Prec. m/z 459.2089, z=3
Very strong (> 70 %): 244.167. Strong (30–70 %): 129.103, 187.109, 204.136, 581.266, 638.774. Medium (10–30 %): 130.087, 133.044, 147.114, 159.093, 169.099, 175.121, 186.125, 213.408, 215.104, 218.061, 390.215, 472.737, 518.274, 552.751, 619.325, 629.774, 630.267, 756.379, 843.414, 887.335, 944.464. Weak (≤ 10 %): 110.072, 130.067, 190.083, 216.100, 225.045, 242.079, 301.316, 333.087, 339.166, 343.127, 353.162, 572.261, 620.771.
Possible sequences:
- VDGC(+57.02)TSHTGAWGK 99%
Modifications: carbamidomethylation on C4
Chemical formula: C57H86N18O20S
Calculated monoisotopic mass: 1374.5986 Da
Matched intensity: 69%
Bonds covered: 11 of 12
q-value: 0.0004
Source protein: Collagen alpha-1(I) chain (COL1A1, P02452)
Protein positions: 1412-1424
Organism: Homo sapiens
Precursor neutral mass: 1374.605 Da
Specificity: one end was not made by the enzyme
Order not shown by the fragments: G9-A10
Assigned peaks: 110.072 is Imm-H | 129.103 is y1-H2O | 130.087 is y1-NH3 | 133.044 is Imm-C(cam) | 147.114 is y1 | 159.093 is Imm-W | 186.125 is y2-H2O | 187.109 is a2 | 204.136 is y2 | 215.104 is b2 | 218.061 is int. GC(+57.02) | 333.087 is int. DGC(+57.02) | 390.215 is y3 | 472.737 is y9 2+ | 518.274 is y5 | 552.751 is y10 2+ | 572.261 is y11-H2O 2+ | 581.266 is y11 2+ | 619.325 is y6 | 629.774 is y12-H2O 2+ | 630.267 is y12-NH3 2+ | 638.774 is y12 2+ | 756.379 is y7 | 843.414 is y8 | 944.464 is y9

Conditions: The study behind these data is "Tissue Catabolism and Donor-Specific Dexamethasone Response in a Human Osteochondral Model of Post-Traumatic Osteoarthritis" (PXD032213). This sample is of Homo sapiens origin. The peptides come from proteins digested with trypsin. Run on Q Exactive HF-X, fragmented with HCD.